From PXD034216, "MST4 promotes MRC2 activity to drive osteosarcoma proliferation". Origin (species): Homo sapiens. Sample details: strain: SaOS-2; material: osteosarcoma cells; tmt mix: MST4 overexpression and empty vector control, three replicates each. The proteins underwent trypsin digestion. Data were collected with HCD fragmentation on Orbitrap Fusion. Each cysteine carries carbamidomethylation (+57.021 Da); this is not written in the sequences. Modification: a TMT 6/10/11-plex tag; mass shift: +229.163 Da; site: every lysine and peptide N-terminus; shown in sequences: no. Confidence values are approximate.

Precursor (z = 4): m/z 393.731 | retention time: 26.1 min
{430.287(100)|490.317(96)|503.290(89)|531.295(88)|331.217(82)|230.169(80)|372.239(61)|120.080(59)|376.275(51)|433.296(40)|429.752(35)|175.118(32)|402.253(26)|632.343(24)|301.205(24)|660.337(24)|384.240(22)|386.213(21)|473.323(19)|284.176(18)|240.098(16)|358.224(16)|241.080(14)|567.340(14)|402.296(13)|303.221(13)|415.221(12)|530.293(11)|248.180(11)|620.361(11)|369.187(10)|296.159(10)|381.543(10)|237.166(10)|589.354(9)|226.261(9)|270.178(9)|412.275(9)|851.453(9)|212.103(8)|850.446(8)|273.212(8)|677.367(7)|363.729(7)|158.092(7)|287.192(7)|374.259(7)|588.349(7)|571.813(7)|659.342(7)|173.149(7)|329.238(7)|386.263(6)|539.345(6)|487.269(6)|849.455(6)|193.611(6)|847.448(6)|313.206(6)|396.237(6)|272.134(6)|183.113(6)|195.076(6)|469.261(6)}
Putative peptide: TVHFDKPNR
Probability: 99%
Modifications: only the fixed ones
Elemental formula: C65[13C]8H116N18[15N]2O18
Monoisotopic mass: 1570.8986 Da
Intensity explained: 53%
Cleavages seen: 7 of 8
Source protein: RAB11-binding protein RELCH (RELCH, Q9P260)
Protein positions: 475-483
Organism: Homo sapiens
Neutral mass: 1570.895 Da
Residues the ladder does not order: P7-N8
Peak assignments:
* 430.287 = b2
* 503.290 = y6²⁺
* 331.217 = b1
* 230.169 = cleaved tag
* 372.239 = y4²⁺
* 120.080 = imm. F
* 429.752 = y5²⁺
* 175.118 = y1
* 386.213 = y3
* 284.176 = b3²⁺
* 567.340 = b3
* 402.296 = a2
* 303.221 = a1
* 415.221 = b5²⁺
* 620.361 = int FDK
* 369.187 = y3-NH3
* 381.543 = y7³⁺
* 412.275 = b2-H2O
* 212.103 = int PN
* 363.729 = y4-NH3²⁺
* 158.092 = y1-NH3
* 571.813 = y7²⁺
* 539.345 = a3
* 193.611 = y3²⁺
* 396.237 = b6³⁺
* 272.134 = y2-NH3